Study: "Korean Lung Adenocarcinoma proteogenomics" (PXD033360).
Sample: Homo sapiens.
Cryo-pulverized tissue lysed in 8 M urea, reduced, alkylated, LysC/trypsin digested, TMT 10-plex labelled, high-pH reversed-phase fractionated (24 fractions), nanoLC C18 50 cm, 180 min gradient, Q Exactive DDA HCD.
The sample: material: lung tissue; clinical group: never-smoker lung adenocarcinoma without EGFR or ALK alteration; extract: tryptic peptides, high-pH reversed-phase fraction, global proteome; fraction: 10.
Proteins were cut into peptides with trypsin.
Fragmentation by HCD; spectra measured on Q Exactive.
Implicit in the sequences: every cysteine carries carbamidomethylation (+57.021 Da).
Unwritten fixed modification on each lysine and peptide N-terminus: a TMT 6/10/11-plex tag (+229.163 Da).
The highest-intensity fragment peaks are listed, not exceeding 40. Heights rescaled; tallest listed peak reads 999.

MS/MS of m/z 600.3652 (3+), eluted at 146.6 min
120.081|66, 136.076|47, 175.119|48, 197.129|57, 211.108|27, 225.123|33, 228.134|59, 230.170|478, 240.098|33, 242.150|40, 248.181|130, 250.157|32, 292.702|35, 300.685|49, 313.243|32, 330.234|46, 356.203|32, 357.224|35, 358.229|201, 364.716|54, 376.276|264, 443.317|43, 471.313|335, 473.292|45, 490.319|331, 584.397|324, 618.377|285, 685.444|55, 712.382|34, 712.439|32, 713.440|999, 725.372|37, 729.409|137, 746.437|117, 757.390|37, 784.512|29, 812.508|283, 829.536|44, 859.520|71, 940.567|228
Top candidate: QLLEVQLQQNK, probability 0.99
Mods: only the fixed ones
Elemental formula: C74[13C]8H141N19[15N]2O23
Calculated monoisotopic mass: 1798.0718 Da
Precursor mass error: +1.1 ppm
Intensity explained: 83%
Residues whose order the peaks leave open: none
What each peak is:
- 228.134: internal VQ
- 230.170: cleaved tag
- 242.150: internal QL
- 330.234: a1
- 358.229: b1
- 376.276: y1
- 443.317: a2
- 471.313: b2
- 473.292: y2-NH3
- 490.319: y2
- 584.397: b3
- 618.377: y3
- 685.444: a4
- 713.440: b4
- 729.409: y4-NH3
- 746.437: y4
- 784.512: a5
- 812.508: b5
- 859.520: y5
- 940.567: b6